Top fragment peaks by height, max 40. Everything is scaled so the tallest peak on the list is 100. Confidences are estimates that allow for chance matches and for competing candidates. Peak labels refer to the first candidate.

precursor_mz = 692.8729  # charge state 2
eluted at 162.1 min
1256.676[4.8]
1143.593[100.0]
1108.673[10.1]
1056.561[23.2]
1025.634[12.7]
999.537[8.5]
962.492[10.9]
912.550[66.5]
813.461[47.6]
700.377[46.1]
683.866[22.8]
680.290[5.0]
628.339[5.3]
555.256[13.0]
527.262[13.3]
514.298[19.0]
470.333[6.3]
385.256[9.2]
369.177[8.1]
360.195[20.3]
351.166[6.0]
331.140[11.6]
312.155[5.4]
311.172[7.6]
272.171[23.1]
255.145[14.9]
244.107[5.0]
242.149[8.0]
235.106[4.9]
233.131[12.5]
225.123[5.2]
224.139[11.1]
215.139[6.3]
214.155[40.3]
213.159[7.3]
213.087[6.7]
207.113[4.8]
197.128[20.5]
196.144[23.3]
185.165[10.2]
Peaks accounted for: 272.171 -> y2 | 385.256 -> y3 | 514.298 -> y4 | 700.377 -> y5 | 813.461 -> y6 | 999.537 -> y7 | 1056.561 -> y8 | 1143.593 -> y9 | 1256.676 -> y10 | 242.149 -> b2 | 255.145 -> y2-NH3 | 224.139 -> b2-H2O | 225.123 -> b2-NH3 | 311.172 -> b3-H2O | 312.155 -> b3-NH3 | 369.177 -> b4-NH3 | 555.256 -> b5-NH3 | 214.155 -> a2 | 683.866 -> precursor-H2O++ | 244.107 -> internal GW | 331.140 -> internal SGW
Suggested sequence: QISGWLWEIPR
Confidence in the match: near certain
Other candidates: none close
Calculated monoisotopic mass: 1383.7299 Da; Intensity explained: 63%; Backbone bonds with an ion: 9 of 10; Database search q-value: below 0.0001; Protein: tRNA-splicing ligase RtcB (rtcB, Q8KET1); Taxon: Chlorobaculum tepidum; Order not shown by the fragments: P10-R11

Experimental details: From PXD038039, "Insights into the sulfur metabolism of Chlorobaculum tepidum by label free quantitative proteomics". The analysed material came from Chlorobaculum tepidum TLS. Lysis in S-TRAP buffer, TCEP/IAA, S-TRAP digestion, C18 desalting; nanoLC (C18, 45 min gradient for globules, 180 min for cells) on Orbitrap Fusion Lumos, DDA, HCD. The sample: material: whole cell lysate; time: 40 hours post incubation. Proteolytic enzyme: trypsin. MS2 fragmentation method: HCD.